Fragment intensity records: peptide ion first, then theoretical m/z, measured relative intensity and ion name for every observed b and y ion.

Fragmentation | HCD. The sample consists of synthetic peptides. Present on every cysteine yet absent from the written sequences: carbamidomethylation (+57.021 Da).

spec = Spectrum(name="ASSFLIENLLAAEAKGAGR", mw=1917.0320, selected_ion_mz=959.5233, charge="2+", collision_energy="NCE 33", mz_array=[159.076,175.119,232.140,246.108,303.178,360.199,393.177,472.270,506.261,559.331,585.833,619.345,650.354,688.374,706.896,748.388,759.411,763.438,830.448,836.973,862.430,880.489,924.005,943.532,975.515,1056.616,1088.599,1170.659,1299.702,1412.786,1525.870,1672.938], intensity_array=[3,4,6,5,3,20,16,2,24,23,1,7,6,16,5,4,36,6,69,2,4,3,2,72,11,30,2,58,100,63,18,2], ion=["b2","y1","y2","b3","y3","y4","b4","y10^2","b5","y6","y12^2","b6","y13^2","y7","y14^2","b7","y8","y15^2","y9","y16^2","b8","y17^2","y18^2","y10","b9","y11","b10","y12","y13","y14","y15","y16"])

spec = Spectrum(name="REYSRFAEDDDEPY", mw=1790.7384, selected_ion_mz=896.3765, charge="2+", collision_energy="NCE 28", mz_array=[182.081,279.134,286.151,408.177,449.214,455.730,520.251,577.765,635.278,692.347,692.792,757.313,805.840,839.416,1384.576,1506.602,1635.645], intensity_array=[4,20,3,1,1,1,9,48,50,2,100,47,2,1,1,1,1], ion=["y1","y2","b2","y3","b3","b7^2","b8^2","b9^2","b10^2","b5","b11^2","b12^2","b13^2","b6","b11","y12","y13"])

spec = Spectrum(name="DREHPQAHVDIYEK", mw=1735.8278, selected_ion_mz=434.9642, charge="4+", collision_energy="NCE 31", mz_array=[147.113,269.622,272.135,276.155,324.486,357.509,382.178,383.703,395.851,400.540,401.178,417.696,433.546,439.219,452.232,486.226,487.751,535.760,538.237,551.780,552.303,593.273,600.306,649.815,667.330,731.347,763.348,766.398,834.385,903.457,974.494], intensity_array=[24,15,5,13,9,4,17,2,56,29,10,22,4,30,2,42,3,12,60,2,21,100,13,20,41,3,8,7,25,2,4], ion=["y1","b4^2","b2","y2","b8^3","b9^3","b6^2","y6^2","b10^3","y10^3","b3","b7^2","b11^3","y3","y7^2","b8^2","y8^2","b9^2","b4","y9^2","y4","b10^2","y10^2","b11^2","y5","b12^2","b6","y6","b7","y7","y8"])

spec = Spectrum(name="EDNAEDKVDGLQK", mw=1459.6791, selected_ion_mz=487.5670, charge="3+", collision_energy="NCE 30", mz_array=[147.113,245.077,275.171,280.656,359.120,388.255,394.237,430.157,445.277,451.751,516.272,551.791,560.304,608.812,659.372,666.326,787.467,802.321,902.494,1031.537], intensity_array=[26,9,18,2,1,5,19,2,62,48,27,56,100,30,45,20,7,1,13,5], ion=["y1","b2","y2","y5^2","b3","y3","y7^2","b4","y4","y8^2","y9^2","y10^2","y5","y11^2","y6","y12^2","y7","b7","y8","y9"])

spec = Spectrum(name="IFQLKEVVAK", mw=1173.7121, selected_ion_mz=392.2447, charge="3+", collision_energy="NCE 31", mz_array=[147.113,218.150,261.160,317.218,389.218,393.758,416.287,457.787,531.321,545.329,673.424,786.508], intensity_array=[48,39,7,11,9,5,8,11,100,21,26,48], ion=["y1","y2","b2","y3","b3","y7^2","y4","y8^2","y9^2","y5","y6","y7"])

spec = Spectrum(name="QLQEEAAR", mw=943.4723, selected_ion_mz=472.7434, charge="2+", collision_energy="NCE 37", mz_array=[175.119,242.150,246.156,317.193,446.236,575.278,703.337,816.421], intensity_array=[79,14,19,53,59,92,100,16], ion=["y1","b2","y2","y3","y4","y5","y6","y7"])

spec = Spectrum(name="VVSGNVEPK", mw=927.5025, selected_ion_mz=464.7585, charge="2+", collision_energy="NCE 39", mz_array=[147.113,199.144,244.166,373.208,457.241,472.277,556.309,643.341,730.373,829.441], intensity_array=[18,20,100,6,1,4,1,14,38,7], ion=["y1","b2","y2","y3","b5","y4","b6","y6","y7","y8"])

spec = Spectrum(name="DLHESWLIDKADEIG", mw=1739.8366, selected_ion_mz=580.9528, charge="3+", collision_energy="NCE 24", mz_array=[189.123,366.177,384.669,441.211,495.220,582.252,712.346,747.352,768.331,776.868,833.410,860.436,881.415,994.499,1109.526], intensity_array=[7,3,3,3,3,4,13,12,16,100,3,9,21,10,5], ion=["y2","b3","b6^2","b7^2","b4","b5","b12^2","y7","b6","b13^2","b14^2","y8","b7","b8","b9"])

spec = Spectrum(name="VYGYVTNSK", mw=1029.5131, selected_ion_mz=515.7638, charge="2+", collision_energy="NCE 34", mz_array=[147.113,234.145,263.139,320.160,348.188,449.235,466.230,483.224,548.304,711.367,768.389,931.452], intensity_array=[2,10,20,18,19,41,1,1,26,13,100,27], ion=["y1","y2","b2","b3","y3","y4","y8^2","b4","y5","y6","y7","y8"])

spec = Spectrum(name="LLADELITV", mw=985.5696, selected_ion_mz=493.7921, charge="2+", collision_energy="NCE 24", mz_array=[118.086,219.134,227.175,542.282,655.366,768.450,869.498], intensity_array=[49,100,12,18,69,31,15], ion=["y1","y2","b2","b5","b6","b7","b8"])

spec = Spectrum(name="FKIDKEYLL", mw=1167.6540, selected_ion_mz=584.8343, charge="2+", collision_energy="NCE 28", mz_array=[132.102,245.186,276.171,389.255,408.249,462.745,504.282,511.300,519.287,632.377,665.387,761.419,780.414,893.498,924.483,1021.593,1037.567], intensity_array=[16,28,49,17,1,8,8,37,40,4,8,7,33,100,35,3,21], ion=["y1","y2","b2","b3","y3","b7^2","b4","y8^2","b8^2","b5","y5","b6","y6","y7","b7","y8","b8"])